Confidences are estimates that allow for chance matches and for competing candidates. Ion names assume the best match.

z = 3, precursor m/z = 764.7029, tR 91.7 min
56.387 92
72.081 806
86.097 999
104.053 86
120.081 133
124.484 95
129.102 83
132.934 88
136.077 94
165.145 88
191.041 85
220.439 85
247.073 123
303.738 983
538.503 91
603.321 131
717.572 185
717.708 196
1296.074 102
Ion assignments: 603.321 is y6, 247.073 is b2 +DM, 72.081 is imm. V, 86.097 is imm. L/I, 104.053 is imm. M
Possible peptides:
- DMAGLAM[Oxidation]EVINAVADATGSLGNR - uncertain, 55%

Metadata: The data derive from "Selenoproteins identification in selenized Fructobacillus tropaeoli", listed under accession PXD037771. This sample is of Fructobacillus tropaeoli origin. Experimental condition: strain: CRL 2034; material: cell-free extract; medium: MRSf; time: 24 h growth; extract: size-exclusion chromatography selenium peak fraction, trypsin digest. Cleavage enzyme: trypsin. Tandem mass spectra were obtained on Q Exactive HF by means of HCD fragmentation.